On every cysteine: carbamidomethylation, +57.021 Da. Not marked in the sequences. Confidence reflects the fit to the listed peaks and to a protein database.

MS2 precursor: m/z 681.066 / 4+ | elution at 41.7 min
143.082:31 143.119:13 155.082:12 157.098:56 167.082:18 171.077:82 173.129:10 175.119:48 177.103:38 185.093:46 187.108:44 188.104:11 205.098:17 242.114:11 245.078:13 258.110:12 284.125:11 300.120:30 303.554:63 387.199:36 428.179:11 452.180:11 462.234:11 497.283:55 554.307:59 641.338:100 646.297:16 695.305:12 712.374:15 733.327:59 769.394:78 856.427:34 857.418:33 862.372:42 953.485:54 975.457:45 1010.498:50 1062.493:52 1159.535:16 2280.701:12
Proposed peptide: GFSGLQGPP[Oxidation]GP[Oxidation]P[Oxidation]GSP[Oxidation]GEQGPSGASGPAGPR, probability 0.20; GFSGLQGP[Oxidation]P[Oxidation]GPP[Oxidation]GSP[Oxidation]GEQGPSGASGPAGPR, probability 0.15
Observed mass: 2720.235 Da
Labelled peaks (best match):
mz,ion
641.338,y7
171.077,internal P[Oxidation]G
769.394,y9
554.307,y6
157.098,internal PS-CO
497.283,y5
953.485,y11
1010.498,y12
175.119,y1
185.093,internal PS
177.103,a2
856.427,y10
857.418,b9
143.082,internal P[Oxidation]G-CO
300.120,internal P[Oxidation]GE
167.082,internal PS-H2O
205.098,b2
712.374,y8
155.082,internal GP
258.110,internal EQ
242.114,internal GPS
284.125,internal P[Oxidation]GP[Oxidation]
428.179,internal P[Oxidation]GEQ
462.234,b5

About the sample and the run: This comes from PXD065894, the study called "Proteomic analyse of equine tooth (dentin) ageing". The sample under study is from Equus caballus. Sample conditions: material: dentin. The sample was digested using trypsin. Analysis was carried out on Q Exactive HF.